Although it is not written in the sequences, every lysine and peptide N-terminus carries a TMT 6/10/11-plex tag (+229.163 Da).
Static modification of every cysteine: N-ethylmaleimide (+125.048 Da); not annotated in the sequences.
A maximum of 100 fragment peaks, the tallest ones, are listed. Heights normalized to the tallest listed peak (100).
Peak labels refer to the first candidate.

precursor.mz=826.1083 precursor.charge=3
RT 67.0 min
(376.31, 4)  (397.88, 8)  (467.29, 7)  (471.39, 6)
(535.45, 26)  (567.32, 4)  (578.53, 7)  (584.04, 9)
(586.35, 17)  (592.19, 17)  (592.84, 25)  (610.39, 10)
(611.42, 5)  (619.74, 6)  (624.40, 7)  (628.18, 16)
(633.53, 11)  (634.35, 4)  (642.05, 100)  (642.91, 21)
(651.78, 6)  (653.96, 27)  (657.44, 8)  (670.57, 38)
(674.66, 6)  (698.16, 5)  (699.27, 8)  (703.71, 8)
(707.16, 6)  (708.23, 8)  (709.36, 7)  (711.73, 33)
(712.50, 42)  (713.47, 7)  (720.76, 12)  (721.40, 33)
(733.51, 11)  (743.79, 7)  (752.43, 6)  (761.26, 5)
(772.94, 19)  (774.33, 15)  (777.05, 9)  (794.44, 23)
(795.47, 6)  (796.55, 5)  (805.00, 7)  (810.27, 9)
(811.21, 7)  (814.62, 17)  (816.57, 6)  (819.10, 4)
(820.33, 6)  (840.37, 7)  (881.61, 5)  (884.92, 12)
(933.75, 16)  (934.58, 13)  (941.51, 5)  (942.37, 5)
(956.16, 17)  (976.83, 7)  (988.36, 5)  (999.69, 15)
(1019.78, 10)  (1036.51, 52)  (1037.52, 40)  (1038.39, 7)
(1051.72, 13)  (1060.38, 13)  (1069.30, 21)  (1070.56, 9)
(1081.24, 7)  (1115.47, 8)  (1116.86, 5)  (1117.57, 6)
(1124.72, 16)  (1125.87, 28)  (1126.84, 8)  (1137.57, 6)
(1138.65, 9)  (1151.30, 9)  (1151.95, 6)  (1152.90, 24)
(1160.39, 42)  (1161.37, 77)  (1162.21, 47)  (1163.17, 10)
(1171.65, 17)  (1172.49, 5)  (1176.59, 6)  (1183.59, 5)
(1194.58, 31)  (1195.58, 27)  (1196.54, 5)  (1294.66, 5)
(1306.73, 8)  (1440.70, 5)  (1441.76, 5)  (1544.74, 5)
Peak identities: [(610.39, "y7"), (840.37, "y9"), (1036.51, "y11"), (1137.57, "y12"), (1194.58, "y13"), (657.44, "b4"), (794.44, "b5"), (397.88, "b5^2"), (941.51, "b6"), (471.39, "b6^2"), (535.45, "b7^2"), (1183.59, "b8"), (642.05, "b9^2"), (670.57, "b10^2"), (1440.70, "b11"), (720.76, "b11^2"), (819.10, "b13^2"), (884.92, "b14^2"), (933.75, "b15^2"), (1019.78, "b18^2"), (1125.87, "b20^2"), (1161.37, "b21^2"), (592.19, "y7-18 or b8^2"), (1069.30, "b19^2 or b7"), (611.42, "y7+i"), (795.47, "b5+i"), (1037.52, "y11+i"), (1195.58, "y13+i"), (1441.76, "b11+i")]
Ranking: {"ELANHFQNVGTPVMVGGGVLAH": 0.99}
Modified residues: only the fixed ones; Mass error: +5.5 ppm; Backbone bonds with an ion: 14 of 21; Protein match: Ufm1-specific protease 2 (Ufsp2, Q99K23); Residues: 377-398; Taxon: Mus musculus; Observed mass: 2475.303 Da; Order not shown by the fragments: E1-N4, P12-V13, V19-L20

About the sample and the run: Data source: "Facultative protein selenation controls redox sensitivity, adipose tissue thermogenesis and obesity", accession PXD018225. The sample is from Mus musculus. The proteins were cleaved with trypsin. The instrument was LTQ Orbitrap Velos, and the fragmentation method was CID. Fragment tolerance: 0.5 m/z.